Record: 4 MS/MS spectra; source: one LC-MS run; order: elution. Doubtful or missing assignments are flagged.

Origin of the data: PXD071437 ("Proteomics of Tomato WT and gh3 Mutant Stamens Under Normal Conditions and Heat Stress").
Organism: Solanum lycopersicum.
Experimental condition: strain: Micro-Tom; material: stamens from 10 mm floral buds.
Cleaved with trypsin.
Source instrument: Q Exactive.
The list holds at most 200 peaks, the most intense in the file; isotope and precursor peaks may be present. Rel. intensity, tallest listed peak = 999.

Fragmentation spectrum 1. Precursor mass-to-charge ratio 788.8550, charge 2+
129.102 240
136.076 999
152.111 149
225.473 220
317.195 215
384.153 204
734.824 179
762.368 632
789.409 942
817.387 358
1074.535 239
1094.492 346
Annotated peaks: y3 +AAR (317.20), y8 (817.39), y10 +NY (1094.49), b3 +YGY (384.15), Imm-Y (136.08)
Putative IDs:
1. YGYVNYSNPSDAAR (prob. 90%)
Calculated mass: 1575.6954 Da | Precursor mass error: +0.0 ppm | Source protein: Polyadenylate-binding protein (LOC101261596, A0A3Q7JBV0)

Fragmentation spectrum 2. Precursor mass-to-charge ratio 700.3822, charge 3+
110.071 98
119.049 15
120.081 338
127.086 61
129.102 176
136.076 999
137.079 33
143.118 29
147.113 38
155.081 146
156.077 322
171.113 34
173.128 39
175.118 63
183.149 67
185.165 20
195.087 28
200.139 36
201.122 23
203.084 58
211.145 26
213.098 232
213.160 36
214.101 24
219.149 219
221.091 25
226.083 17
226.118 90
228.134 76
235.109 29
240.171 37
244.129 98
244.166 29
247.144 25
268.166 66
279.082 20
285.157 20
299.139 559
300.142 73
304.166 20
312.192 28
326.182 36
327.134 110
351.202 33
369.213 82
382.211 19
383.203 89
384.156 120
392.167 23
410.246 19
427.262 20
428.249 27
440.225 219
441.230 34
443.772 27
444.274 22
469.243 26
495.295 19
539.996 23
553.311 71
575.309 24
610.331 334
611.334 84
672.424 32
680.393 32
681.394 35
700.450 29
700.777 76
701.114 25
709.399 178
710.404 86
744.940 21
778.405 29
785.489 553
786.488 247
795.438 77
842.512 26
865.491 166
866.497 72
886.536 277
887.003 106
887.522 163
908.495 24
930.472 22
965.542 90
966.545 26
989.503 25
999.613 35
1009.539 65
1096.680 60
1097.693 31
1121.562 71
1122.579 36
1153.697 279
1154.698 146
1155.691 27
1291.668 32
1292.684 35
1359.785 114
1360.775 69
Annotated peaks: y1 +H (156.08), y2 +G (213.10), y3 +L (326.18), y4 +G (383.20), y5 +G (440.23), y6 +L (553.31), y7 +G (610.33), y8 +V (709.40), y10 +GV (865.49), y15 (1359.79), y15++ (680.39), y19++ (887.00), b2 +YY (327.13), b3 +G (384.16), b10 (1121.56), b12 +IG (1291.67), y2-H2O (195.09), b9-H2O (989.50), a2 (299.14), int. PG-CO (127.09), int. GL-CO (143.12), int. PG (155.08), int. GL (171.11), int. LN-CO (200.14), int. YG (221.09), int. LN (228.13), int. DK (244.13), int. PGL (268.17), int. GLN (285.16), int. PGLN (382.21), int. PGLNI (495.30), Imm-H (110.07), Imm-Y (136.08), Imm-Y isotope (137.08), y2 isotope (214.10), a2 isotope (300.14), y5 isotope (441.23), y7 isotope (611.33), y8 isotope (710.40), y10 isotope (866.50)
Putative IDs:
1. YYGLDKPGLNIGVVGLGGLGH (prob. 99%)
Calculated mass: 2098.1211 Da | Precursor mass error: +1.7 ppm | Source protein: Enoyl reductase (ER) domain-containing protein (A0A3Q7IRF9)

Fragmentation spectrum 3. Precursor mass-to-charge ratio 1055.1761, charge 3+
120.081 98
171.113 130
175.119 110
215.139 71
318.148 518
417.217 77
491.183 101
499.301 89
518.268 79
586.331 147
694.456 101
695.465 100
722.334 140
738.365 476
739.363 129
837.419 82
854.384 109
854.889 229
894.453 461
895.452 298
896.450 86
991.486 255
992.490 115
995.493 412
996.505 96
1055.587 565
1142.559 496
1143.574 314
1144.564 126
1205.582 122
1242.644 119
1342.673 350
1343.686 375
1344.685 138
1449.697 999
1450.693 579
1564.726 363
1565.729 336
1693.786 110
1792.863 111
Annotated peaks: y1 +R (175.12), y6 (738.37), y7 +V (837.42), y8 +G (894.45), y9 +T (995.49), y10 +F (1142.56), y12 +TV (1342.67), b5 (722.33), b15++ (854.38), int. TI (215.14), Imm-F (120.08), y6 isotope (739.36), b15++ isotope (854.89), y8 isotope (895.45), y8 2nd isotope (896.45), y9 isotope (996.51), y12 isotope (1343.69), y12 2nd isotope (1344.69)
Putative IDs:
1. WRESYPTDGTITDNAITVFTGVPTMYAR via the M+1 peak (prob. 65%)
2. WRESYPTDGTITDN(deam)AITVFTGVPTMYAR (prob. 25%)
Source protein: Uncharacterized protein (LOC101245036, A0A3Q7J964)

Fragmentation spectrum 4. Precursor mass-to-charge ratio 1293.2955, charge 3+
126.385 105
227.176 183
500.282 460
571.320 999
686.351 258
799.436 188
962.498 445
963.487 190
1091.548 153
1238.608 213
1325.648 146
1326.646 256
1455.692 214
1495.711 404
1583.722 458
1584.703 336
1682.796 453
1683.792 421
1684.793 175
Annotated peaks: y4 (500.28), y5 +A (571.32), y6 +D (686.35), y7 +L (799.44), y8 +Y (962.50), y9 +E (1091.55), y10 +F (1238.61), y11 +S (1325.65), y13 +EE (1583.72), y14 +V (1682.80), b2 +LL (227.18), y11 isotope (1326.65), y14 isotope (1683.79), y14 2nd isotope (1684.79)
Putative IDs:
1. LLTVEEGFPQHGVGAEIC(cam)ASVVEESFEYLDAPVER via the M+1 peak (prob. 90%)
Calculated mass: 3875.8564 Da | Source protein: Pyruvate dehydrogenase E1 component subunit beta (A0A3Q7FQ43)